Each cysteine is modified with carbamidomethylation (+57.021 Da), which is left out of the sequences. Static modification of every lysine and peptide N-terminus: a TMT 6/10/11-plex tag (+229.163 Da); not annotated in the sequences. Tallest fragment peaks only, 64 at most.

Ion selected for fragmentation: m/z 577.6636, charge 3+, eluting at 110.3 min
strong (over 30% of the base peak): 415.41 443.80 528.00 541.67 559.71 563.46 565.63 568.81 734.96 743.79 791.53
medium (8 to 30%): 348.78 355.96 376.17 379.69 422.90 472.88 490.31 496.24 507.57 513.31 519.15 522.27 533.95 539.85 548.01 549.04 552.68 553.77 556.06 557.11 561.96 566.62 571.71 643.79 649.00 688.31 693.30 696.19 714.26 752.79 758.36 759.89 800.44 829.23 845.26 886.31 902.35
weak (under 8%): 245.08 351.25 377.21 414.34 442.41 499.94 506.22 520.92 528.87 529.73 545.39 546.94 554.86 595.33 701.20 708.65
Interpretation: VLVCGAGPVGM(+15.99)VTLL [probable, 90%]
Modified residues: oxidation on M11
Elemental formula: C74[13C]4H136N17[15N]O21S2
Calculated monoisotopic mass: 1729.9673 Da
Mass error: +0.9 ppm
Cleavages seen: 9 of 14
Order not fixed by the main ion series: V1-C4, P8-V9, G10-M11
Explained peaks: y2 at 245.08, b7++ at 443.80, a3 at 513.31, b9++ at 541.67, precursor-H2O+++ at 571.71, b11++ at 643.79, b12++ at 693.30, b4 at 701.20, b13-H2O++ at 734.96, b13++ at 743.79, b5 at 758.36, b14-H2O++ at 791.53, b14++ at 800.44, b6 at 829.23, y8 at 845.26, b7 at 886.31, y9 at 902.35

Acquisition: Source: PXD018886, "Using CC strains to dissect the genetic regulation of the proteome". This one is from Mus musculus. Conditions of this sample: material: liver; strain: Collaborative Cross inbred strains (mixed); mixed: 10 Collaborative Cross mice of both sexes plus pooled reference channel. Proteins were cut into peptides with trypsin. Precursors were fragmented using CID; instrument: Orbitrap Fusion Lumos. Fragment tolerance: 0.5 m/z.